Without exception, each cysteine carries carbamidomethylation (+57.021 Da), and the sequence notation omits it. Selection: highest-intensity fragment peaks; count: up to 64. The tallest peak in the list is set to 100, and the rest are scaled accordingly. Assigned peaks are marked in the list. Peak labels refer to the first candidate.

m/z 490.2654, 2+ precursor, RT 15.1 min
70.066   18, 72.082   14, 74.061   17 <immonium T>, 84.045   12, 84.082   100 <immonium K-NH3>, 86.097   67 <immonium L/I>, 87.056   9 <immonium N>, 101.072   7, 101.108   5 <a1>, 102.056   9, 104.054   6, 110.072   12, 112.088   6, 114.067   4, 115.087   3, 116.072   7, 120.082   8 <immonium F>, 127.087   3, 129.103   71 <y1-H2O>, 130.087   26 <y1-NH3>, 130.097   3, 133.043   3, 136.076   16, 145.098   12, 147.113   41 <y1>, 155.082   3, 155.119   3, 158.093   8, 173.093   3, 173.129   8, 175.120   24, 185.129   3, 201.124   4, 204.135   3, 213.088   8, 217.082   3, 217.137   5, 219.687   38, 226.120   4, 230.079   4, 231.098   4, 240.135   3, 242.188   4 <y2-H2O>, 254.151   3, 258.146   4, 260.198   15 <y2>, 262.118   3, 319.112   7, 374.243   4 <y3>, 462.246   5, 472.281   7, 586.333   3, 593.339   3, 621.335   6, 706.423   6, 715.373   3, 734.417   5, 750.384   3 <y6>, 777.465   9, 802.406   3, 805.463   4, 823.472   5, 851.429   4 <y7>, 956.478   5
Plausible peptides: {"KTDNFNLK": "secure, 98%"}
Modified residues: none
Mass error: +2.9 ppm
Cleavages seen: 5 of 7
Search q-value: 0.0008
Protein match: Phosphoinositide phospholipase C (PF3D7_1013500, Q8IJR0)
Residues: 961-968
Observed mass: 978.516 Da
Order not shown by the fragments: D3-F5

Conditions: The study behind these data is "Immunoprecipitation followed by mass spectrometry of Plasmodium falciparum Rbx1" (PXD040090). Organism(s): Plasmodium falciparum 3D7. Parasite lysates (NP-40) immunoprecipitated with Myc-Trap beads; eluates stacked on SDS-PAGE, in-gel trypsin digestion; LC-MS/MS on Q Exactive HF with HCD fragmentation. Recorded for this sample: genotype: episomal PfRbx1-myc expression; treatment: Myc-Trap immunoprecipitation; extract: anti-Myc immunoprecipitate eluate. Proteins were digested with trypsin. Mass spectrometer: Q Exactive HF. Fragmentation method: HCD.